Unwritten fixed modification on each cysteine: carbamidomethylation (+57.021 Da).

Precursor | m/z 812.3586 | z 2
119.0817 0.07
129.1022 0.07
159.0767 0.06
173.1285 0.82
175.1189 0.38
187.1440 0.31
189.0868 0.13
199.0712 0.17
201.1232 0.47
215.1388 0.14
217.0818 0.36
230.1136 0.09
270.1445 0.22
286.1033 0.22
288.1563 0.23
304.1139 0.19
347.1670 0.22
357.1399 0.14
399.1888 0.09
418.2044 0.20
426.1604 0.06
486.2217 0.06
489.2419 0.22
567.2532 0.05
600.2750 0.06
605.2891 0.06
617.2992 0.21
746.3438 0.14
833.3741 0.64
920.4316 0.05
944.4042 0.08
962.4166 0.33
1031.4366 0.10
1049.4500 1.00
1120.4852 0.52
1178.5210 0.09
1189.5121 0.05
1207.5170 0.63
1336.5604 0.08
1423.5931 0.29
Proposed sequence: SLSESASESEQAAGDR
Posterior probability: 99%
Mods: none | Chemical formula: C62H102N20O31 | Monoisotopic mass: 1622.7020 Da | Mass error: +0.4 ppm | Share of listed intensity explained: 88% | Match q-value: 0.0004 | Neutral mass: 1622.703 Da
Ion assignments: [(159.0767, "SA internal"), (173.1285, "a2"), (175.1189, "y1"), (189.0868, "SE-CO internal"), (199.0712, "SE-H2O internal"), (201.1232, "b2"), (217.0818, "SE internal"), (270.1445, "b3-H2O"), (286.1033, "SES-H2O internal"), (288.1563, "b3"), (304.1139, "SES internal"), (347.1670, "y3"), (399.1888, "b4-H2O"), (418.2044, "y4"), (486.2217, "b5-H2O"), (489.2419, "y5"), (600.2750, "y6-NH3"), (617.2992, "y6"), (746.3438, "y7"), (833.3741, "y8"), (944.4042, "y9-H2O"), (962.4166, "y9"), (1031.4366, "y10-H2O"), (1049.4500, "y10"), (1120.4852, "y11"), (1189.5121, "y12-H2O"), (1207.5170, "y12"), (1336.5604, "y13"), (1423.5931, "y14")]

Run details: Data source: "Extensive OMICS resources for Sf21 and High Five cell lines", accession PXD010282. Species in the dataset: Spodoptera frugiperda and Trichoplusia ni. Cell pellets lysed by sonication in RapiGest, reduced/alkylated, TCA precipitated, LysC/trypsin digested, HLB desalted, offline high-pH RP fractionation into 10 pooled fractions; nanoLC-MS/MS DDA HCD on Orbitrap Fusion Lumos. Experimental condition: strain: Sf21; material: cells; extract: tryptic peptides, high pH reversed-phase prefractionated; method: MaxQuant Andromeda peak list, HCD FTMS. Enzymatic digestion was performed using trypsin. Peaks come from MaxQuant's processed lists, in which most multiply charged fragments are given as 1+.